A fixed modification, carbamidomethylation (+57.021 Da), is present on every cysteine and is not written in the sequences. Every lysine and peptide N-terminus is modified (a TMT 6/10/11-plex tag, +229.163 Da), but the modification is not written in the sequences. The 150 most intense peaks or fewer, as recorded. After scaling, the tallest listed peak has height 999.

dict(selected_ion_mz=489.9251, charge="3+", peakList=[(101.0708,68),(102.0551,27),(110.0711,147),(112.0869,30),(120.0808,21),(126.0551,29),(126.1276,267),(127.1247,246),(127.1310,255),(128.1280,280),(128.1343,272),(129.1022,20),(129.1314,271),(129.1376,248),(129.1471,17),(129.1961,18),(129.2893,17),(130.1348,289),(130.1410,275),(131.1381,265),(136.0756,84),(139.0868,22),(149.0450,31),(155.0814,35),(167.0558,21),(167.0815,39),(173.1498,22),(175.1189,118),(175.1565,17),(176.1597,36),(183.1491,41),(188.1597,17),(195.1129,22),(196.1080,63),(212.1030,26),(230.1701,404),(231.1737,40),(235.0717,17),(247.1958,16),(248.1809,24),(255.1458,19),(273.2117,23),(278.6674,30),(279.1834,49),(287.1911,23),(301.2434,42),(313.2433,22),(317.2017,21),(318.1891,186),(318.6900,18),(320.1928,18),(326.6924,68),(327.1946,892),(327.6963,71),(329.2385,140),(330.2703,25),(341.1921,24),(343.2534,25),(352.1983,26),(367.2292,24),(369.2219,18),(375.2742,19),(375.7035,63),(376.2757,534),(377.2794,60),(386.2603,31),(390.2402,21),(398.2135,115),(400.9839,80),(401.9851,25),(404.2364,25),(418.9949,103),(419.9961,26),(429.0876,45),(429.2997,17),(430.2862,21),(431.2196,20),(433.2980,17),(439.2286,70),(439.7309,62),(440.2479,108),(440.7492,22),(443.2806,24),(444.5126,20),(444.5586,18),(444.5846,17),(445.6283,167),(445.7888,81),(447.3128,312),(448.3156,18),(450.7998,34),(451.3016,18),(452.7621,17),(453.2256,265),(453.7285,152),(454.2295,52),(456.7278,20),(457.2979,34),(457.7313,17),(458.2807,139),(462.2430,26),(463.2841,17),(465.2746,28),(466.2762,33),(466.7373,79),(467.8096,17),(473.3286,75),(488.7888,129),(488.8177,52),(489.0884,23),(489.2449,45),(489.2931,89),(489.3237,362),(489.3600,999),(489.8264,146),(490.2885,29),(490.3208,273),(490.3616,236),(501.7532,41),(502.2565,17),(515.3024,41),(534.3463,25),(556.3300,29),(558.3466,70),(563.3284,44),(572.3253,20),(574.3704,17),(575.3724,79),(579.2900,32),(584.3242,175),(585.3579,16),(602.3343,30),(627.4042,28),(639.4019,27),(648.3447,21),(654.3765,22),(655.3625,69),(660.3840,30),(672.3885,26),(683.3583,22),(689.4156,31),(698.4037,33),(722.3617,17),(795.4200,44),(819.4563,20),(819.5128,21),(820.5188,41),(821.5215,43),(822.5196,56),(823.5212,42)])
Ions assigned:
y1 +K: 376.28
y2 +A: 447.31
y3 +Q: 575.37
y4 +N: 689.42
b1 +V: 329.24
b2 +E: 458.28
b3 +G: 515.30
y2-18: 429.30
y3-17: 558.35
y4-17: 672.39
b4-98: 584.32
b6-98: 795.42
a1: 301.24
a2: 430.29
imm Q: 101.07
imm E: 102.06
intact tag: 230.17
reporter ion: 126.13
reporter ion: 127.12
reporter ion: 127.13
reporter ion: 128.13
reporter ion: 128.13
reporter ion: 129.13
reporter ion: 129.14
reporter ion: 130.13
reporter ion: 130.14
reporter ion: 131.14
intact tag isotope: 231.17
y1 isotope: 377.28
y2 isotope: 448.32
Candidates, best first:
* VEGS[+79.9663]PNQAK (very strong, 99%)
Modifications: phosphorylation on S4; Elemental formula: C54[13C]8H105N14[15N]2O22P; Bond coverage: 7 of 8; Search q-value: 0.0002

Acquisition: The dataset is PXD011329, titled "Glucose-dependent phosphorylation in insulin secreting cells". The sample comes from Rattus norvegicus. Recorded for this sample: strain: INS-1E; material: cell lysate; medium: Krebs-Ringer bicarbonate HEPES buffer; extract: TiO2 phosphopeptide-enriched; multiplexed conditions: high glucose 16.7 mM and low glucose 2.5 mM at 5, 30 and 60 min. Protease used: trypsin. The experiment used LTQ Orbitrap Elite as its mass spectrometer.